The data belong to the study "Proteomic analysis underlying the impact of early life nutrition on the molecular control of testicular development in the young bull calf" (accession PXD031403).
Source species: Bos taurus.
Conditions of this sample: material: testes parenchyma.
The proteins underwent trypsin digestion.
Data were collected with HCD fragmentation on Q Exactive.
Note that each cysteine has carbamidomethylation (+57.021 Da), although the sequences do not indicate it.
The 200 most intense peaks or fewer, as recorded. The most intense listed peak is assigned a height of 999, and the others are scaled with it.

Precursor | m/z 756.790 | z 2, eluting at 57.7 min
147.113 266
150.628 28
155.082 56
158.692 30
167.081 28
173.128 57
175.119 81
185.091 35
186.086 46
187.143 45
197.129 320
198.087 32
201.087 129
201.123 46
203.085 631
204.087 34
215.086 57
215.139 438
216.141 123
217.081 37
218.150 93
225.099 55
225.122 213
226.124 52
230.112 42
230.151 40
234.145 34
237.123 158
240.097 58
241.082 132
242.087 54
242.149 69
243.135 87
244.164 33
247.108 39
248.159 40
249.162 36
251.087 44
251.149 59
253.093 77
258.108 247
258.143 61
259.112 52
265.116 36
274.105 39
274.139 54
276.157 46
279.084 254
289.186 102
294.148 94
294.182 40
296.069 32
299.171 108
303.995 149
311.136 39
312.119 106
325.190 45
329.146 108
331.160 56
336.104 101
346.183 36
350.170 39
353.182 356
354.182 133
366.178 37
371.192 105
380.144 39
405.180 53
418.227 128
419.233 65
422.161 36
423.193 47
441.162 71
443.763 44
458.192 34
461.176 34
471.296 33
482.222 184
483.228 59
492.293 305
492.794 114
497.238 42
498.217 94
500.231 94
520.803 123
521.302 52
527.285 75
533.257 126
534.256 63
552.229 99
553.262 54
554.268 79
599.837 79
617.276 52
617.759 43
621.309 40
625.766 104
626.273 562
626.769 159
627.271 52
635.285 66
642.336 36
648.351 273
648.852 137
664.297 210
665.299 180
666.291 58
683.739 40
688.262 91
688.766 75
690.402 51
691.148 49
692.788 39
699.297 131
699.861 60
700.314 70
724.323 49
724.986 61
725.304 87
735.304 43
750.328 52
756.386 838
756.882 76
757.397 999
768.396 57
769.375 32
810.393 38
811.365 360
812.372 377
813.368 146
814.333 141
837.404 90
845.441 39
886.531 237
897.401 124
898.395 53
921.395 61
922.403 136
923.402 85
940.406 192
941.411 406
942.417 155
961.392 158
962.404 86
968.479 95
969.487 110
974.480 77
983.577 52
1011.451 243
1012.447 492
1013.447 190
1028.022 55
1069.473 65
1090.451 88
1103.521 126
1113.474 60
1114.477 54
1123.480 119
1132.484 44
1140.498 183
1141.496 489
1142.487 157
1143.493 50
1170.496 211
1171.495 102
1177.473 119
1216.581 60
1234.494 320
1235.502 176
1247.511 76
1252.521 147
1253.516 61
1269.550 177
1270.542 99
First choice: MM[+15.9949]GSEFDFEEM[+15.9949]K (0.45); M[+15.9949]MGSEFDFEEM[+15.9949]K (0.45)
Same sequence; the site is what is uncertain.
Protein: Rab GDP dissociation inhibitor beta (GDI2, P50397)
Fragment matches under the best match: 147.11 y1, 215.09 b2-64, 230.15 y2-64, 251.09 a2, 279.08 b2, 294.15 y2, 336.10 b3, 405.18 y3-18, 423.19 y3, 552.23 y4, 617.76 y10(2+), 699.30 y5, 750.33 y6-64, 814.33 y6, 897.40 y7-64, 961.39 y7, 962.40 y7 iso1, 1090.45 y8, 1113.47 y9-64, 1114.48 y9-64 iso1, 1170.50 y10-64, 1171.50 y10-64 iso1, 1177.47 y9, 1234.49 y10, 1235.50 y10 iso1
Probable co-eluting peptide: EIQEAEFMDEAAK/2 at m/z 755.84, with 218.15 y2, 243.14 b2, 289.19 y3, 371.19 b3, 418.23 y4, 533.26 y5, 664.30 y6, 700.31 b6, 811.37 y7, 940.41 y8, 1011.45 y9